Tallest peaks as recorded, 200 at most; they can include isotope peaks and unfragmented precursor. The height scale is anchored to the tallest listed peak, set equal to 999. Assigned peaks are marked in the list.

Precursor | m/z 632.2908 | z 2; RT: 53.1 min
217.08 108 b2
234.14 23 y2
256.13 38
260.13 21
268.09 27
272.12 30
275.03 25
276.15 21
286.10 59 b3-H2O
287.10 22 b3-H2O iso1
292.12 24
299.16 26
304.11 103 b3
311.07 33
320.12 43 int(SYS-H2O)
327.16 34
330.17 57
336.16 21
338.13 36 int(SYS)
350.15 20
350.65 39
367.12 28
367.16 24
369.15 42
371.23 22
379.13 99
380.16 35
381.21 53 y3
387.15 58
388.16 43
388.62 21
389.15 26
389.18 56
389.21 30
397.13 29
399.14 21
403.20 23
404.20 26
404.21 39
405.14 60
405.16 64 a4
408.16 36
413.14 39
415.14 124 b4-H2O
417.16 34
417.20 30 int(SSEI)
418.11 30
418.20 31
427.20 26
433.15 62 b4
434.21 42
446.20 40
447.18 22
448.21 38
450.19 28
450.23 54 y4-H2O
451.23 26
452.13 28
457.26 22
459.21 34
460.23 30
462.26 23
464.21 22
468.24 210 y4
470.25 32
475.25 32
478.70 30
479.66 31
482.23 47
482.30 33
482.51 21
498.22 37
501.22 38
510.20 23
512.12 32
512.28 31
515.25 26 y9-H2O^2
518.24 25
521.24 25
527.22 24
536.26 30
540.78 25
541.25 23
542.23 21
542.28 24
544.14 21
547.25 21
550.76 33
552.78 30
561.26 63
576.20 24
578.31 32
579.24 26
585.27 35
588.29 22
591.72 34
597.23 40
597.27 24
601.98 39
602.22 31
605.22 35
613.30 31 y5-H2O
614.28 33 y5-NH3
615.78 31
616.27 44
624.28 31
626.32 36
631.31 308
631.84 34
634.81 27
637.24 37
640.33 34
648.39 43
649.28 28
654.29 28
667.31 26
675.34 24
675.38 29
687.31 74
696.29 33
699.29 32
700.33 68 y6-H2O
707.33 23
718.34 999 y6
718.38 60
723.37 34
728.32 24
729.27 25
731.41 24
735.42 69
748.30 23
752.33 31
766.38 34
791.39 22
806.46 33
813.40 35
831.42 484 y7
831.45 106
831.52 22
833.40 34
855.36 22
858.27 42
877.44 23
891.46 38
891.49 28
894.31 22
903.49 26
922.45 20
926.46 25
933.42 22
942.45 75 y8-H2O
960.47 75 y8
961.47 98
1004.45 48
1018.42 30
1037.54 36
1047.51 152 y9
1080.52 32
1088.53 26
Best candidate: ESSEISYSFSK - 99%
Calculated mass: 1262.5667 Da | Explained intensity: 38% | Cleavages seen: 7 of 10 | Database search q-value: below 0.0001 | Source protein: Lon protease homolog, mitochondrial (pim1, Q09769) | Residues: 903-913 | Taxon: Schizosaccharomyces pombe | Observed mass: 1262.567 Da

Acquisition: Derived from Schizosaccharomyces pombe 927. The sample: material: mitochondria; extract: anti-cMyc immunoprecipitate. Proteins were subjected to digestion with trypsin. The measurements were made on timsTOF Pro.